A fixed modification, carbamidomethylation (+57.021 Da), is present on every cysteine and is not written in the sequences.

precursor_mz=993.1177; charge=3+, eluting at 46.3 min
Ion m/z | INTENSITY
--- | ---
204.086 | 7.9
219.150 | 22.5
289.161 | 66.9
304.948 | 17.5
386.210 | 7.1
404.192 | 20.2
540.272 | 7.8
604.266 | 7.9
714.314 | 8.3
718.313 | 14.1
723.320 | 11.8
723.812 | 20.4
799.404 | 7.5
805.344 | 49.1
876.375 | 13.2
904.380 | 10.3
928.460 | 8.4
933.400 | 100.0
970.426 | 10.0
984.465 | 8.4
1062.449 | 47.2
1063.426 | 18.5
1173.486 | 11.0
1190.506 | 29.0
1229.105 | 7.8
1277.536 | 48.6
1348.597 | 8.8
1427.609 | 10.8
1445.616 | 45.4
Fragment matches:
  289.16 y2
  404.19 y3
  604.27 y5
  718.31 y6
  805.34 y7
  876.38 y8
  933.40 y9
  1062.45 y10
  1190.51 y11
  1277.54 y12
  1348.60 y13
  1445.62 y14
  723.32 y14++
  1173.49 y11-NH3
  1427.61 y14-H2O
  714.31 y14-H2O++
  540.27 b7-H2O
Peptide candidates:
#1 GASLSAAANQQGASFGNPASQEGASNAEDNR (strong, 90%)
Chemical formula: C118H185N41O50 | Calculated monoisotopic mass: 2976.3194 Da | Error: +4.0 ppm | Intensity explained: 77% | Bond coverage: 12 of 30 | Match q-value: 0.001 | From protein: K Homology domain-containing protein (DPMN_174096, A0A9D4E5M6) | Position in protein: 301-331 | Organism: Dreissena polymorpha | Order not shown by the fragments: G1-N17, A27-E28, N30-R31

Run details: The sample was prepared from Dreissena polymorpha. The peptides come from proteins digested with trypsin. Mass spectrometer used: Q Exactive.